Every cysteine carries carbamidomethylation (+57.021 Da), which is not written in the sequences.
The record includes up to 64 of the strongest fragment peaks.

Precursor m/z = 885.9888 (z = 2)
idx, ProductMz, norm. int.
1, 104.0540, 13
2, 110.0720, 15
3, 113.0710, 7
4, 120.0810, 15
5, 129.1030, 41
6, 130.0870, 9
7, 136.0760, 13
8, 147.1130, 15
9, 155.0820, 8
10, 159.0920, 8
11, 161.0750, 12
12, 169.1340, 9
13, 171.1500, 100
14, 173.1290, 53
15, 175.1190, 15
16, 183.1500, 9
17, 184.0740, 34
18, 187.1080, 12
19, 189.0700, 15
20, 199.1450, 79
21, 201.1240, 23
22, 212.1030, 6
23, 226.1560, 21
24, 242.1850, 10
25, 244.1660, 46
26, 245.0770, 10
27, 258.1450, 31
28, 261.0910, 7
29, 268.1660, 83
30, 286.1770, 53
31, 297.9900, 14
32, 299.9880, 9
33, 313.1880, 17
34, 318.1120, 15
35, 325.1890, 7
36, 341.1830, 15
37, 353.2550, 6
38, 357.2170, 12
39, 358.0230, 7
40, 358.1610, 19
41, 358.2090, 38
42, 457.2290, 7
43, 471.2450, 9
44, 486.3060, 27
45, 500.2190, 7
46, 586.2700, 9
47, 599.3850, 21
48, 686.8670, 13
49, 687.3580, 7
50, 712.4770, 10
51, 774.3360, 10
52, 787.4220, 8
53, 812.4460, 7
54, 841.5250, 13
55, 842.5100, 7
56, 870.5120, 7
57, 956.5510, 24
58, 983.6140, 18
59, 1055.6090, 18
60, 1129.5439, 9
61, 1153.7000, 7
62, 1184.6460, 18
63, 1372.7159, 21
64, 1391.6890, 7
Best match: VVSIGMEVDELLKNPK - 99%
Formula: C78H135N19O25S; Monoisotopic mass: 1769.9597 Da; Matched intensity: 76%; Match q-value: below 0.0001; Organism: Neurospora crassa; Precursor neutral mass: 1769.963 Da
Fragment annotation:
m/z 104.0540: M immonium
m/z 129.1030: y1-H2O+
m/z 130.0870: y1-NH3+
m/z 147.1130: y1+
m/z 161.0750: internal GM-CO
m/z 171.1500: a2+
m/z 173.1290: internal SI-CO
m/z 187.1080: internal VS
m/z 189.0700: internal GM
m/z 199.1450: b2+
m/z 201.1240: internal SI
m/z 212.1030: internal NP
m/z 226.1560: y2-H2O+
m/z 242.1850: internal LK
m/z 244.1660: y2+
m/z 245.0770: internal DE
m/z 258.1450: internal SIG
m/z 261.0910: internal ME
m/z 268.1660: b3-H2O+
m/z 286.1770: b3+
m/z 318.1120: internal GME
m/z 341.1830: y3-NH3+
m/z 357.2170: internal VSIG
m/z 358.1610: internal DEL
m/z 358.2090: y3+
m/z 457.2290: internal VDEL
m/z 471.2450: internal DELL
m/z 486.3060: y4+
m/z 599.3850: y5+
m/z 686.8670: y12++
m/z 712.4770: y6+
m/z 841.5250: y7+
m/z 956.5510: y8+
m/z 1055.6090: y9+
m/z 1184.6460: y10+
m/z 1372.7159: y12+

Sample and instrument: The sample originates from Neurospora crassa. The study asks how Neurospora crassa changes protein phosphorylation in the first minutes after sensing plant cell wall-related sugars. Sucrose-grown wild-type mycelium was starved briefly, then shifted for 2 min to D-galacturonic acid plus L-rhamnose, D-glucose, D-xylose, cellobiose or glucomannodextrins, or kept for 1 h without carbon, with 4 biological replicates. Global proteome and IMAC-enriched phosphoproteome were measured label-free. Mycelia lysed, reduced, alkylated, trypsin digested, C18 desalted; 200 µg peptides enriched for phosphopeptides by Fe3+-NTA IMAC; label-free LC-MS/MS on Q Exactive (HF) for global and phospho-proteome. Conditions of this sample: strain: FGSC 2489; genotype: wild type; medium: Vogel's salts, pre-grown on 2% sucrose; treatment: D-xylose; dose: 2 mM; time: 2 minute. Enzyme: trypsin.